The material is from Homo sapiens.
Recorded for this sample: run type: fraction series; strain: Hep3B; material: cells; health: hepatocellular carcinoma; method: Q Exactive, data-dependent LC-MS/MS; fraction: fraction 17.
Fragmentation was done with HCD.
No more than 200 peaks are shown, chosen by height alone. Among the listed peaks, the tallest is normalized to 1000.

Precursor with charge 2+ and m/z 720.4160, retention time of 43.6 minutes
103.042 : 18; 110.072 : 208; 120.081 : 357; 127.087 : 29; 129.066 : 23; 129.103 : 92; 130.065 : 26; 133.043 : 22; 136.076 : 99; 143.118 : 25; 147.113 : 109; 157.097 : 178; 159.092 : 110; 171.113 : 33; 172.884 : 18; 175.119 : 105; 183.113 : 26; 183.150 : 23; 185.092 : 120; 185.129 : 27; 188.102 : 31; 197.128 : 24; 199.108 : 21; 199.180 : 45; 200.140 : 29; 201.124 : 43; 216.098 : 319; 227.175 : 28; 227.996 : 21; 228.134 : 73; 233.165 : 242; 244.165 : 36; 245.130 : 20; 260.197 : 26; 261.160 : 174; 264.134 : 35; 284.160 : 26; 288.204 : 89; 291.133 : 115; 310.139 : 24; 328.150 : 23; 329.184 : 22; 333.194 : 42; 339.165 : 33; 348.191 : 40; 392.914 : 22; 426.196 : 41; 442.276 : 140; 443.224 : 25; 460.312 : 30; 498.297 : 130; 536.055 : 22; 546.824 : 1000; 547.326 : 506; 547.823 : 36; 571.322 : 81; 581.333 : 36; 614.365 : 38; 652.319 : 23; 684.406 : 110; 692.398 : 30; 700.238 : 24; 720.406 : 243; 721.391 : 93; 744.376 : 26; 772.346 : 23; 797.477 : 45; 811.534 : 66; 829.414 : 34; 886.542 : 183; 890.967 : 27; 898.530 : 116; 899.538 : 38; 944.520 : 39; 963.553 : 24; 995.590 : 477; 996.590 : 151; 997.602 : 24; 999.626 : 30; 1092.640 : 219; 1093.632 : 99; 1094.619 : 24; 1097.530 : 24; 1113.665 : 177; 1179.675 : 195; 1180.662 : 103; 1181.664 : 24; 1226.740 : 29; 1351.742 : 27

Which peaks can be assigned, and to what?
- 175.119: y1 +R
- 288.204: y2 +L
- 442.276: y4 +GP
- 571.322: y5 +E
- 684.406: y6 +L
- 797.477: y7 +L
- 898.530: y8 +T
- 995.590: y9 +P
- 498.297: y9++
- 1092.640: y10 +P
- 546.824: y10++
- 1179.675: y11 +S
- 261.160: b2 +FL
- 348.191: b3 +S
- 581.333: y11-H2O++
- 233.165: a2
- 157.097: internal-SP-CO
- 171.113: internal-PT-CO
- 183.113: internal-LS-H2O
- 185.092: internal-SP
- 199.108: internal-PT
- 199.180: internal-LL-CO
- 201.124: internal-LS
- 227.175: internal-LL
- 120.081: imm. F
- 547.326: y10++ isotope
- 547.823: y10++ 2nd isotope
- 899.538: y8 isotope
- 996.590: y9 isotope
- 997.602: y9 2nd isotope

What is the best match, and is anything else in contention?
FLSPPTLLEGPLR
Certainty: near certain, 99%

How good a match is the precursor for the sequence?
The m/z calculates to 720.4165, so the error is -0.7 ppm.

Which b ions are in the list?
b2 and b3.